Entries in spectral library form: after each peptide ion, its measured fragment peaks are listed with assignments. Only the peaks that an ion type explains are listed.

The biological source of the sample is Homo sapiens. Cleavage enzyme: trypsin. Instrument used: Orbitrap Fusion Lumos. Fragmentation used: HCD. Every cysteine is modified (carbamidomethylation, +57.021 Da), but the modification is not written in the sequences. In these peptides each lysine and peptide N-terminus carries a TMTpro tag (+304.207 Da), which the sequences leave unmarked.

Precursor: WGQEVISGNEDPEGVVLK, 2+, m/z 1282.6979
```text
• 227.102 → 4 internal PE
• 284.124 → 5 internal PEG
• 305.214 → 10 cleaved tag
• 451.320 → 60 y1
• 463.298 → 11 a1
• 482.261 → 5 internal PEGVV
• 491.294 → 26 b1
• 548.315 → 6 b2
• 564.404 → 47 y2
• 648.380 → 3 a3
• 663.473 → 42 y3
• 676.374 → 17 b3
• 762.540 → 6 y4
• 777.422 → 6 a4
• 805.417 → 40 b4
• 819.563 → 23 y5
• 876.491 → 9 a5
• 904.485 → 68 b5
• 948.603 → 4 y6
• 989.572 → 5 a6
• 1017.569 → 53 b6
• 1027.649 → 4 y7-H2O
• 1045.658 → 100 y7
• 1086.591 → 4 b7-H2O
• 1104.600 → 15 b7
• 1143.608 → 3 b8-H2O
• 1160.685 → 9 y8
• 1273.690 → 6 p-H2O++
• 1275.666 → 9 b9
• 1289.734 → 3 y9
• 1404.709 → 13 b10
• 1460.792 → 12 y11
• 1501.724 → 3 b11-H2O
• 1502.711 → 8 b11-NH3
• 1519.736 → 64 b11
• 1547.823 → 17 y12
• 1660.905 → 9 y13
• 1745.828 → 7 b13
• 1759.971 → 5 y14
• 1802.854 → 4 b14
• 1901.921 → 7 b15
```
Reliability: 99%

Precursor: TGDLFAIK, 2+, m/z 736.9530
```text
• 120.081 → 6 immonium F
• 305.214 → 21 cleaved tag
• 378.267 → 4 a1
• 406.262 → 26 b1
• 451.320 → 100 y1
• 463.284 → 6 b2
• 564.404 → 50 y2
• 578.311 → 83 b3
• 635.442 → 46 y3
• 663.400 → 6 a4
• 691.395 → 41 b4
• 727.947 → 11 p-H2O++
• 782.510 → 28 y4
• 810.468 → 15 a5
• 838.463 → 63 b5
• 881.505 → 8 a6
• 895.594 → 40 y5
• 909.500 → 95 b6
• 994.590 → 9 a7
• 1010.619 → 6 y6
• 1022.584 → 60 b7
• 1067.643 → 19 y7
```
Reliability: 99%

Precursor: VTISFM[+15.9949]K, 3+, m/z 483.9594
```text
• 120.081 → 86 immonium F
• 207.113 → 25 internal SF-CO
• 235.108 → 4 internal SF
• 267.682 → 35 y2-CH4SO++
• 299.682 → 11 y2++
• 305.215 → 21 cleaved tag
• 341.217 → 14 y3-CH4SO++
• 373.216 → 6 y3++
• 376.288 → 12 a1
• 404.283 → 54 b1
• 451.320 → 90 y1
• 477.336 → 3 a2
• 487.320 → 26 b2-H2O
• 505.331 → 100 b2
• 534.357 → 49 y2-CH4SO
• 590.420 → 12 a3
• 598.356 → 37 y2
• 600.404 → 12 b3-H2O
• 618.415 → 38 b3
• 677.451 → 4 a4
• 681.426 → 13 y3-CH4SO
• 687.436 → 45 b4-H2O
• 705.447 → 42 b4
• 745.424 → 6 y3
• 768.457 → 9 y4-CH4SO
• 824.520 → 3 a5
• 832.455 → 4 y4
• 834.504 → 6 b5-H2O
• 852.514 → 4 b5
```
Reliability: 99%